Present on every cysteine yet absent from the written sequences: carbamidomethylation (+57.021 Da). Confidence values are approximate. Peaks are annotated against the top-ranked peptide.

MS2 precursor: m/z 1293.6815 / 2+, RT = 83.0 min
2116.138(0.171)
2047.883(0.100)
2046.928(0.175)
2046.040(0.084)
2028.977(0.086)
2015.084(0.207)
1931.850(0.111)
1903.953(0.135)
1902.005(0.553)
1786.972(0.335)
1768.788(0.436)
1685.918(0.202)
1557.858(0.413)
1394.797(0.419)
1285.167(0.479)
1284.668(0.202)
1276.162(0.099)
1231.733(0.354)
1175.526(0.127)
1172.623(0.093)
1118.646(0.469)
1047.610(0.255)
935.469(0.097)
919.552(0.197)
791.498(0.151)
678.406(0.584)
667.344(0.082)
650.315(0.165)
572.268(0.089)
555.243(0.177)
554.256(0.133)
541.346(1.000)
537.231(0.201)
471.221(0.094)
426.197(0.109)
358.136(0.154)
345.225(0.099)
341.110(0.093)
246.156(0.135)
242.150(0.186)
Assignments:
246.156: y2 +AR
345.225: y3 +V
541.346: y5 +PV
678.406: y6 +H
791.498: y7 +I
919.552: y8 +Q
1047.610: y9 +Q
1118.646: y10 +A
1231.733: y11 +L
1394.797: y12 +Y
1557.858: y13 +Y
1685.918: y14 +Q
1786.972: y15 +T
1902.005: y16 +D
2015.084: y17 +I
2116.138: y18 +T
358.136: b3 +QDN
471.221: b4 +L
572.268: b5 +T
341.110: b3-17
554.256: b5-18
555.243: b5-17
667.344: b6-18
1175.526: b10-17
2028.977: b17-17
1284.668: p-18^2
1285.167: p-17^2
242.150: internal-QI
Peptide candidates:
- QDNLTIDTQYYLAQQIHPVVAR - 0.99
Backbone bonds with an ion: 17 of 21 | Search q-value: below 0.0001 | Species: Homo sapiens | Stretches of unproven order: Q1-N3, P18-V19, A21-R22

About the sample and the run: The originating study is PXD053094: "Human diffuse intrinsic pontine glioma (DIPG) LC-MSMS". Sample: Homo sapiens. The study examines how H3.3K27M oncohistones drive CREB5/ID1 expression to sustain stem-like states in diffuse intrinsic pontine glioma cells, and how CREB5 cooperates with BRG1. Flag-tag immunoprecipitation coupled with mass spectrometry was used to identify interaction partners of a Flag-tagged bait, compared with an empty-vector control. The sample: material: anti-Flag immunoprecipitate from whole-cell lysate; extract: Flag affinity pull-down, SDS-PAGE gel bands. Enzyme: trypsin. How were the spectra acquired? On Q Exactive HF, using HCD.